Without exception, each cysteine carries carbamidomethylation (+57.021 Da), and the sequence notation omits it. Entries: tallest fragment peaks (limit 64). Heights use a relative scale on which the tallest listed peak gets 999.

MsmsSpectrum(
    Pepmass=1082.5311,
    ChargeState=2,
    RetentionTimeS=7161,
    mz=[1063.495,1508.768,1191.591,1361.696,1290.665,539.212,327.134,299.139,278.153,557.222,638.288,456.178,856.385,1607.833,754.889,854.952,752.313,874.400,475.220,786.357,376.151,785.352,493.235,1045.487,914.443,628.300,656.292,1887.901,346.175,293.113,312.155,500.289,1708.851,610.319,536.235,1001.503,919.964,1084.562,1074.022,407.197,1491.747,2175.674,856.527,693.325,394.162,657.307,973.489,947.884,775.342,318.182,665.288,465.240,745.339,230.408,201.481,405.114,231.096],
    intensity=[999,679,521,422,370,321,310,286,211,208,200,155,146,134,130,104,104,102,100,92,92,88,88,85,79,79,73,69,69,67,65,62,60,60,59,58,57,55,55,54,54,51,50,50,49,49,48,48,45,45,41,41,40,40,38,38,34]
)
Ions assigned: 278.15 y2, 407.20 y3, 536.24 y4, 665.29 y5, 752.31 y6, 1063.50 y9, 1191.59 y10, 1290.67 y11, 1361.70 y12, 1508.77 y13, 754.89 y13(2+), 1607.83 y14, 854.95 y15(2+), 327.13 b2, 456.18 b3, 557.22 b4, 656.29 b5, 874.40 b7, 1045.49 y9-18, 1491.75 y13-17, 539.21 b4-18, 638.29 b5-18, 785.35 b6-18, 856.39 b7-18, 299.14 a2, 628.30 a5, 1074.02 precursor-17(2+), 231.10 int ET, 293.11 int YE, 318.18 int VFA, 376.15 int YET-18, 394.16 int YET, 657.31 int PTLSEE
Proposed peptide: YYETVFAVKPTLSEEEMK
How sure: near certain, 99%
Alternative assignments: n/a
Modified residues: none
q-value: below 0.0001
From protein: Small ribosomal subunit protein bS6 (rpsF, O66474)
Position in protein: 9-26
Protein's organism: Aquifex aeolicus

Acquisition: The biological source of the sample is Aquifex aeolicus. Experimental condition: strain: VF5; material: cells; medium: SME mineral medium with thiosulfate under H2/CO2; time: late exponential phase; extract: total protein extract (5% SDS), S-Trap digestion. The proteins were cleaved with trypsin. The peptide ions were fragmented by HCD; the mass spectrometer was Q Exactive.